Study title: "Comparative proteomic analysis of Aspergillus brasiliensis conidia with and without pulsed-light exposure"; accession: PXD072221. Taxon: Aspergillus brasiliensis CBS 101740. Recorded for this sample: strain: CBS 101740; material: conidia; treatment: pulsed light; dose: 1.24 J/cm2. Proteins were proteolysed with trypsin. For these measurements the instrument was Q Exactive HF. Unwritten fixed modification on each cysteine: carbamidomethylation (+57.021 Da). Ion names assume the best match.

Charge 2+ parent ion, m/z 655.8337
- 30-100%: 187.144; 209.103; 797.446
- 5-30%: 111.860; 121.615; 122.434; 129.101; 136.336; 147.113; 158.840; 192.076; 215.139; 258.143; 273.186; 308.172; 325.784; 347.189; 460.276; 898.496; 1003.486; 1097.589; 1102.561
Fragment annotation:
mz,ion
129.101,y1-H2O
147.113,y1
209.103,b2
258.143,y2-H2O
308.172,b3
347.189,y3
460.276,y4
1003.486,y9
1102.561,y10
Proposed sequence: AHVDEEVAIAEK
Posterior probability: 90%
Mods: none | Formula: C56H91N15O21 | Monoisotopic mass: 1309.6514 Da | Error: +1.1 ppm | Matched intensity: 44% | Backbone bonds with an ion: 5 of 11 | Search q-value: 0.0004 | From protein: Pyruvate dehydrogenase E1 component subunit alpha (ASPBRDRAFT_54744, A0A1L9UMV6) | Neutral mass: 1309.653 Da